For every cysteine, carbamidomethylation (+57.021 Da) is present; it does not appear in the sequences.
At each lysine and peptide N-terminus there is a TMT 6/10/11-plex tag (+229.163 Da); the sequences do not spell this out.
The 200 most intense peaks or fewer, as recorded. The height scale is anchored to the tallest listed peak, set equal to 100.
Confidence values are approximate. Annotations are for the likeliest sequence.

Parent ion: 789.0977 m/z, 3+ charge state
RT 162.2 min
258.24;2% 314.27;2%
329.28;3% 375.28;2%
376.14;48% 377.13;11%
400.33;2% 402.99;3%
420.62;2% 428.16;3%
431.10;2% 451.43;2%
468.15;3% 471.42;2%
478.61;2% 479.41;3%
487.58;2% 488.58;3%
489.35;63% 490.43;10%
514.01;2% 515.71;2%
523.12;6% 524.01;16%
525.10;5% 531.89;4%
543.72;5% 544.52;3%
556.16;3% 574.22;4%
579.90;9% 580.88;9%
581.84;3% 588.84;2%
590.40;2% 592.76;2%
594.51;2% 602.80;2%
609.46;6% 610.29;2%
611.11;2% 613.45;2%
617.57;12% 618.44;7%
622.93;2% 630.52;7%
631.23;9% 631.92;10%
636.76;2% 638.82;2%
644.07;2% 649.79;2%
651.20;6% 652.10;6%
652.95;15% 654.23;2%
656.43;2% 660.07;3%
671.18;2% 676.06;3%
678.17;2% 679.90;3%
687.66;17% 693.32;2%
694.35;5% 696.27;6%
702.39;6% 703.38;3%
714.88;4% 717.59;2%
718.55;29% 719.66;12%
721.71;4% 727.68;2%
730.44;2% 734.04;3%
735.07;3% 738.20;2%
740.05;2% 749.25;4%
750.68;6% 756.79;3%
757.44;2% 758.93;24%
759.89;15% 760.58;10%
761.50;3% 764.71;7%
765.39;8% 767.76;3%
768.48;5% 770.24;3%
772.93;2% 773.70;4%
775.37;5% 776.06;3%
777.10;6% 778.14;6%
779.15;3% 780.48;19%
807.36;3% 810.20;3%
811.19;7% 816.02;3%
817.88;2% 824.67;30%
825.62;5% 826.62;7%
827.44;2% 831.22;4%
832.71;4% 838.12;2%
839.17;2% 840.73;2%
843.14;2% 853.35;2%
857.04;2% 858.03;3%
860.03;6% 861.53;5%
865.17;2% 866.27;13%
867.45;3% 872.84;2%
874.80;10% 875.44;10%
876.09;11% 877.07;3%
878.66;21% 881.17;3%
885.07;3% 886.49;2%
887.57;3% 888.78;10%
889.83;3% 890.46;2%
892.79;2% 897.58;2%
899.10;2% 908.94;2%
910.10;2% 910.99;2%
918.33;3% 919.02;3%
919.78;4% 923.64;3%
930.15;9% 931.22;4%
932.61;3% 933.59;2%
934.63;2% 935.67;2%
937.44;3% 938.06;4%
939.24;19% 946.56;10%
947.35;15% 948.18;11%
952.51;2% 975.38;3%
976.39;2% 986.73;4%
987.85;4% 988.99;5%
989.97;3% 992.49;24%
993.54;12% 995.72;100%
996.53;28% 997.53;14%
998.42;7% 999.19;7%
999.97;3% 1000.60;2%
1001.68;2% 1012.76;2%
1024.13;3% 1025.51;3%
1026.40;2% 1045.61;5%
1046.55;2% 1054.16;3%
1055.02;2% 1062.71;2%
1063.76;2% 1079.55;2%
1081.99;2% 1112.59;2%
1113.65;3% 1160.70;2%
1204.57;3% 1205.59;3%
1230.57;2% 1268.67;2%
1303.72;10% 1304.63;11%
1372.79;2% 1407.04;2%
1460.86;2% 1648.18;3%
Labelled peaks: 329.28 is b1, 376.14 is y1, 377.13 is y1 M+1, 489.35 is y2, 490.43 is y2 M+1, 609.46 is b3, 610.29 is b3 M+1, 617.57 is y3, 687.66 is y11++, 718.55 is y4, 719.66 is y4 M+1, 758.93 is b13-H2O++, 807.36 is b5, 824.67 is b14++, 875.44 is b15++, 878.66 is b6, 888.78 is y6, 889.83 is y6 M+1, 930.15 is b16-H2O++, 939.24 is b16++, 946.56 is b17-H3PO4++, 992.49 is b7, 993.54 is b7 M+1, 995.72 is b17++, 1062.71 is y8, 1204.57 is b9, 1205.59 is b9 M+1, 1303.72 is b10, 1304.63 is b10 M+1
Peptide call: VS(+79.97)LPTANPDVSSGITQIK
Confidence in the match: medium, 65%
Other candidates: VSLPT(+79.97)ANPDVSSGITQIK [very low, 35%]
From protein: Metabotropic glycine receptor (Gpr158, Q8C419); Location: 975-992; Precursor neutral mass: 2364.271 Da

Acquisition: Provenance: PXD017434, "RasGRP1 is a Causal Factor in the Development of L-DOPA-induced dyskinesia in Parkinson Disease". The sample analysed here came from Mus musculus. Experimental condition: material: striatum; treatment: L-DOPA; extract: phosphopeptide enrichment (Fe-NTA). For digestion, trypsin was used. The instrument was Orbitrap Fusion, and the fragmentation method was CID. Low-resolution MS/MS; allow 0.5 m/z on fragment masses.